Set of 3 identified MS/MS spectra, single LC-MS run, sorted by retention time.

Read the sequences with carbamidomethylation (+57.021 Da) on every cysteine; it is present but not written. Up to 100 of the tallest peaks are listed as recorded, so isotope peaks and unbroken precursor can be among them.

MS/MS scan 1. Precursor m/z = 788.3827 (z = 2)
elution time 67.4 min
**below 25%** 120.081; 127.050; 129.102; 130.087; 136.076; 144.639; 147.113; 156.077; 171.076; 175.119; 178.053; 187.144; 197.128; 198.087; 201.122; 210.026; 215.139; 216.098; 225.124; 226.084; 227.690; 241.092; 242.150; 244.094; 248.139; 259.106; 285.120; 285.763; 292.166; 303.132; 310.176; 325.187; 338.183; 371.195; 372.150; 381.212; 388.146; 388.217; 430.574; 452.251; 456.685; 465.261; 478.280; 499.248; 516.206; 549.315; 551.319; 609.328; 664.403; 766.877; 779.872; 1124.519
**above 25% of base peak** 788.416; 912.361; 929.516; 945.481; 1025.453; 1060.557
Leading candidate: (carb)-TNEQMHQLVAAYK
Estimated confidence: 90%
Also possible: none close
Theoretical neutral mass: 1574.7511 Da
Error: -0.2 ppm
Bonds covered: 10 of 12
Precursor neutral mass: 1574.751 Da
Assignments: 147.113 y(1) | 310.176 y(2) | 381.212 y(3) | 452.251 y(4) | 551.319 y(5) | 664.403 y(6) | 929.516 y(8) | 465.261 y(8)++ | 1060.557 y(9) | 259.106 b(2) | 388.146 b(3) | 516.206 b(4) | 912.361 b(7) | 456.685 b(7)++ | 1025.453 b(8) | 1124.519 b(9) | 129.102 y(1)-H2O | 130.087 y(1)-NH3 | 292.166 y(2)-H2O | 388.217 y(7)-NH3++ | 241.092 b(2)-H2O | 779.872 precursor-NH3++ | 216.098 internal-NE-CO | 226.084 internal-NE-H2O | 242.150 internal-QL | 244.094 internal-NE | 372.150 internal-NEQ | 478.280 internal-HQLV | 136.076 Imm-Y

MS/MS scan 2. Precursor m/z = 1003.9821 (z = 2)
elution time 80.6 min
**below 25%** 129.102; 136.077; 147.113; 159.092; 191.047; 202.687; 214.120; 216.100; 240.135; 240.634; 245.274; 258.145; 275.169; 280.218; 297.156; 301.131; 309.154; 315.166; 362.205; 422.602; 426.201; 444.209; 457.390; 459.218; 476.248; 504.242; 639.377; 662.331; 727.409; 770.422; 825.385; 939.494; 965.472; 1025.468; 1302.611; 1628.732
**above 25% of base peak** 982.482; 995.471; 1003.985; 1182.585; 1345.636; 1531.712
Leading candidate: (carb)-AVTELGRPDAEYWNSQK
Estimated confidence: 90%
Also possible: none close
Theoretical neutral mass: 2005.9494 Da
Error: +0.1 ppm
Bonds covered: 11 of 16
Precursor neutral mass: 2005.950 Da
Assignments: 147.113 y(1) | 275.169 y(2) | 362.205 y(3) | 476.248 y(4) | 662.331 y(5) | 825.385 y(6) | 1025.468 y(8) | 214.120 b(2) | 315.166 b(3) | 444.209 b(4) | 770.422 b(7) | 982.482 b(9) | 1182.585 b(11) | 1345.636 b(12) | 1531.712 b(13) | 129.102 y(1)-H2O | 258.145 y(2)-NH3 | 459.218 y(4)-NH3 | 504.242 y(8)-H2O++ | 297.156 b(3)-H2O | 426.201 b(4)-H2O | 965.472 b(9)-NH3 | 1628.732 b(14)-NH3 | 995.471 precursor-NH3++ | 1003.985 precursor++ | 216.100 internal-SQ | 301.131 internal-WN | 136.077 Imm-Y | 159.092 Imm-W

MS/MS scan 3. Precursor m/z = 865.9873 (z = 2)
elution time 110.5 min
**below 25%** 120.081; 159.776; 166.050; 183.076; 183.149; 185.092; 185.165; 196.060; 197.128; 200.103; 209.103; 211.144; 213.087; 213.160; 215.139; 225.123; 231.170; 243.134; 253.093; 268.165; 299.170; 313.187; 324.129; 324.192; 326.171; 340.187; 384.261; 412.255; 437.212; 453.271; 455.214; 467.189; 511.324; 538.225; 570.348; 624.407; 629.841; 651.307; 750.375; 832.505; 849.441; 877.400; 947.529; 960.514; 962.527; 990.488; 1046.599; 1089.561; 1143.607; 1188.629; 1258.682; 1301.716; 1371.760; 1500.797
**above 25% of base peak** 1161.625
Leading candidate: AQLVVIAHDVDPIELV
Estimated confidence: 99%
Also possible: none close
Theoretical neutral mass: 1729.9614 Da
Error: -0.8 ppm
Bonds covered: 12 of 15
Precursor neutral mass: 1729.960 Da
Termini: one end was not made by the enzyme
Assignments: 231.170 y(2) | 570.348 y(5) | 200.103 b(2) | 313.187 b(3) | 412.255 b(4) | 511.324 b(5) | 624.407 b(6) | 832.505 b(8) | 947.529 b(9) | 1046.599 b(10) | 1161.625 b(11) | 1258.682 b(12) | 629.841 b(12)++ | 1371.760 b(13) | 1500.797 b(14) | 213.160 y(2)-H2O | 1089.561 y(10)-H2O | 1301.716 y(12)-H2O | 183.076 b(2)-NH3 | 1143.607 b(11)-H2O | 384.261 a(4) | 183.149 internal-PI-CO | 185.092 internal-DP-CO | 209.103 internal-AH | 211.144 internal-PI | 213.087 internal-DP | 215.139 internal-IE-CO | 225.123 internal-IE-H2O | 243.134 internal-IE | 253.093 internal-HD | 324.129 internal-AHD | 326.171 internal-DPI | 340.187 internal-PIE | 437.212 internal-IAHD | 453.271 internal-PIEL | 455.214 internal-DPIE | 467.189 internal-HDVD

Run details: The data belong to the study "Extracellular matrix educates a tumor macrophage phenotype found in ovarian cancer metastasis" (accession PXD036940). The specimen is from Homo sapiens. Decellularized tissue sections; ECM enriched, solubilized in 8 M urea, reduced, alkylated, Lys-C and trypsin digested; label-free nanoUPLC-MS/MS (Orbitrap), Mascot search. Proteolysis: trypsin. These spectra were measured on Q Exactive.